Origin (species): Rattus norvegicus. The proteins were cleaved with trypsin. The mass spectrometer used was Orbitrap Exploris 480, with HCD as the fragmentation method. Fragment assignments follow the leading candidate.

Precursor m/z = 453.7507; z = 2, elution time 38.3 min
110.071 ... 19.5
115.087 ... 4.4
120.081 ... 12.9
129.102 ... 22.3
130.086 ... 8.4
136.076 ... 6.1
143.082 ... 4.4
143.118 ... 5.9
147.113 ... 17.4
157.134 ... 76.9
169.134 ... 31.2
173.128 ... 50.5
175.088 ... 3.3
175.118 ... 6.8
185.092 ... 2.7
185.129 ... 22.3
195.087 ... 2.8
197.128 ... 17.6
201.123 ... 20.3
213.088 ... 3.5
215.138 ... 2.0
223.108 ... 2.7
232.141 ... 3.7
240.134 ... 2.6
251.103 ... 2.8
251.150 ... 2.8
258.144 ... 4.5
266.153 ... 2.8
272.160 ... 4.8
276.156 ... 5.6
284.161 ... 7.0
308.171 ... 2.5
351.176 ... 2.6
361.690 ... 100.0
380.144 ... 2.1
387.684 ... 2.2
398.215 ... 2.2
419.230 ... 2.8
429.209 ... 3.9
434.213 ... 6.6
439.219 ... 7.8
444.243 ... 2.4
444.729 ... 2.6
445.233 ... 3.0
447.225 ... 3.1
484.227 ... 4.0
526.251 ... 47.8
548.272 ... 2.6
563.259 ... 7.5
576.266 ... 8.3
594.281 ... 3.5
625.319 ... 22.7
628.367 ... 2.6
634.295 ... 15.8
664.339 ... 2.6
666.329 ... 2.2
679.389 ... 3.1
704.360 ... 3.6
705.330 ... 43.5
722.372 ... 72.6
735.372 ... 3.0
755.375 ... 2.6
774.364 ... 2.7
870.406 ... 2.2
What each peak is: y1-H2O (129.10), y1-NH3 (130.09), immonium Y (136.08), y1 (147.11), a2 (157.13), internal PV-CO (169.13), b2 (185.13), internal PV (197.13), internal SY-CO (223.11), internal SY (251.10), y2-H2O (258.14), y2 (276.16), internal PVS (284.16), y6++ (361.69), internal SYE (380.14), y3 (439.22), precursor-NH3++ (445.23), internal PVSY (447.23), y4 (526.25), internal PVSYE (576.27), y5 (625.32), y6-H2O (704.36), y6 (722.37)
Best hit: ALPVSYEK
How sure: 99%
Modified residues: none; Calculated mass: 905.4858 Da; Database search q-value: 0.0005; Observed mass: 905.487 Da; Stretches of unproven order: A1-L2